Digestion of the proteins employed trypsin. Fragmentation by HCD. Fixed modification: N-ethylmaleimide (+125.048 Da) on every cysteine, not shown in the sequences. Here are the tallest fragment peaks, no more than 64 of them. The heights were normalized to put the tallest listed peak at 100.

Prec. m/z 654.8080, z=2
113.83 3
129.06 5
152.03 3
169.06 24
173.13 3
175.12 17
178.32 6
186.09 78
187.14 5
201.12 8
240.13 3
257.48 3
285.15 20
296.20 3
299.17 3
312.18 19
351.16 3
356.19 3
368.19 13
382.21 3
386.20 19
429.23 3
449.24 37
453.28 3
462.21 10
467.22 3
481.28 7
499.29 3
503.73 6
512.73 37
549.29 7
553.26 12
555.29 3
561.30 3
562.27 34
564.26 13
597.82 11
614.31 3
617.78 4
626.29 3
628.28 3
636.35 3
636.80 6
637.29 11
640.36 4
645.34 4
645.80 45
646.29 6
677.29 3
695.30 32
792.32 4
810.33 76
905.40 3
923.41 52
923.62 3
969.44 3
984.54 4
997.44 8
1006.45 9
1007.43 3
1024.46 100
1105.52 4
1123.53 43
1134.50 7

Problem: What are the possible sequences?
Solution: GQVTIDMDHHR (99%)

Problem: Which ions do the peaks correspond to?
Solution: b2-NH3 = 169.06; internal VT-CO = 173.13; y1 = 175.12; b2 = 186.09; internal VT = 201.12; b3 = 285.15; y2 = 312.18; b4-H2O = 368.19; b4 = 386.20; internal VTID = 429.23; y3 = 449.24; y7²⁺ = 462.21; b5-H2O = 481.28; b5 = 499.29; y8-H2O²⁺ = 503.73; y8²⁺ = 512.73; y9-H2O²⁺ = 553.26; y9²⁺ = 562.27; y4 = 564.26; b6 = 614.31; y10-NH3²⁺ = 617.78; y10²⁺ = 626.29; precursor-H2O²⁺ = 645.80; precursor-NH3²⁺ = 646.29; y5-H2O = 677.29; y5 = 695.30; y6-H2O = 792.32; y6 = 810.33; y7-H2O = 905.40; y7 = 923.41; a9 = 969.44; b9 = 997.44; y8-H2O = 1006.45; y8-NH3 = 1007.43; y8 = 1024.46; y9-H2O = 1105.52; y9 = 1123.53; b10 = 1134.50

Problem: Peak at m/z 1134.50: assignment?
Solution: The m/z 1134.50 peak is b10, meaning the first 10 residues (GQVTIDMDHH), charge 1+.

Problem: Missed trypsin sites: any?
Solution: No.

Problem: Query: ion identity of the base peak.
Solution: The ion y8 gives the peak at m/z 1024.46; it corresponds to the last 8 residues (TIDMDHHR), charge 1+.